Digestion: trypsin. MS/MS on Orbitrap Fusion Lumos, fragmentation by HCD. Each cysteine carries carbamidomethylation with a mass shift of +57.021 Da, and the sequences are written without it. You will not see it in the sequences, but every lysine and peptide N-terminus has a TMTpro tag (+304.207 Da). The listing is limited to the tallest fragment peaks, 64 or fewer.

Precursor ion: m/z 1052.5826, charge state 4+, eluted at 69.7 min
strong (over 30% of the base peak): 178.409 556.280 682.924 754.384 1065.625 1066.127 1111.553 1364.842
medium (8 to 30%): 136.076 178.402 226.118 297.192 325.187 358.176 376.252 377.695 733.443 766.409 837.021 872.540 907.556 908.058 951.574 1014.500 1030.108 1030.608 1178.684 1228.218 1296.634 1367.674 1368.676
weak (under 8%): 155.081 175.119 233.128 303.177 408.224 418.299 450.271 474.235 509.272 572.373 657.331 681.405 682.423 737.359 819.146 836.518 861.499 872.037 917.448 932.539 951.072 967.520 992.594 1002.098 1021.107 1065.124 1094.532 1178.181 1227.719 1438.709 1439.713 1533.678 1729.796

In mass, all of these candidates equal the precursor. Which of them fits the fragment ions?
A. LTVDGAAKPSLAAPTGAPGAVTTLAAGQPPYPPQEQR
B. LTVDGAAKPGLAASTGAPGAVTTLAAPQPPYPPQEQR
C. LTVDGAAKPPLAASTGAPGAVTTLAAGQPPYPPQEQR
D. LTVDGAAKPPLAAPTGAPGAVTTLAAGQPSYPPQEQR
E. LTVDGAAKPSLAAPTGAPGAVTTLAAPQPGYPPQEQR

Which one? C, LTVDGAAKPPLAASTGAPGAVTTLAAGQPPYPPQEQR. Matched b and y ions by option: 23 for A, 15 for B, 26 for C, 15 for D and 20 for E.

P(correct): 0.99
Annotated peaks:
y1	175.119
y2	303.177
y5	657.331
y6	754.384
y6++	377.695
y7	917.448
y8	1014.500
y9	1111.553
y9++	556.280
y11	1296.634
y12	1367.674
y13	1438.709
b1	418.299
b4	733.443
b6	861.499
b7	932.539
b8	1364.842
b8++	682.924
b11++	836.518
b12++	872.037
b13++	907.556
b14++	951.072
b16++	1030.108
b17++	1065.625
b20++	1178.181
b21++	1227.719
y6-NH3	737.359
y9-NH3	1094.532
b15-H2O++	992.594
b16-H2O++	1021.107
PG internal	155.081
QP internal	226.118
PGAV internal	325.187
PPY internal	358.176
PPLAA internal	450.271
imm. Y	136.076
b11++ isotope	837.021
b12++ isotope	872.540
b13++ isotope	908.058
b14++ isotope	951.574
b16++ isotope	1030.608
b17++ isotope	1066.127
b20++ isotope	1178.684
b21++ isotope	1228.218
y12 isotope	1368.676
y13 isotope	1439.713